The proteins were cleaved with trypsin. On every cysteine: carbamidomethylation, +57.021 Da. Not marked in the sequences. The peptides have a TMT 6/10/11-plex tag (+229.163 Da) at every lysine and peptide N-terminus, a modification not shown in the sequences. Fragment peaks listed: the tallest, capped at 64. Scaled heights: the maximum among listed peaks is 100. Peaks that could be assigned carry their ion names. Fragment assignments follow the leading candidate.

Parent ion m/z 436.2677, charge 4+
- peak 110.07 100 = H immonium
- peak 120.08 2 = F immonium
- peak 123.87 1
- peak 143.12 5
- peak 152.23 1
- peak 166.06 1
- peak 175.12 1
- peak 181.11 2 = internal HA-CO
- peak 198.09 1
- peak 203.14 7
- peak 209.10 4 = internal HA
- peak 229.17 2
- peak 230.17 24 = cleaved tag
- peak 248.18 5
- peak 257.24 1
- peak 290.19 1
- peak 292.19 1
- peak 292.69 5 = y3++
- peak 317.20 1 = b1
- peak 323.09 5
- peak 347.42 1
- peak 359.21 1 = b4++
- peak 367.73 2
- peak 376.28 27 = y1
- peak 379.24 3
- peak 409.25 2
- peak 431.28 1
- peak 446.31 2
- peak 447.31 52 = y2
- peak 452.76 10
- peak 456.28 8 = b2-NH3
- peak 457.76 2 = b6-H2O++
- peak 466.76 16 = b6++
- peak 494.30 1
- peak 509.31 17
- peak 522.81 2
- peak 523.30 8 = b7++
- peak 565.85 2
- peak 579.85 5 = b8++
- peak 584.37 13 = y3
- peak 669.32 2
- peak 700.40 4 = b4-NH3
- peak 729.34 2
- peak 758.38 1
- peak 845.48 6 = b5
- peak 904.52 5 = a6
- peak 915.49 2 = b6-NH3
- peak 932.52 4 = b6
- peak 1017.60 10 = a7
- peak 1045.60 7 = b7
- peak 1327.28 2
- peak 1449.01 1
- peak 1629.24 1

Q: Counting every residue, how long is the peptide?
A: Number of residues: 11.

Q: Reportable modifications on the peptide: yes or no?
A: No, none to report.

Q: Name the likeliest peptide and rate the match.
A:
1. SRPFQSIIHAK: high, 99%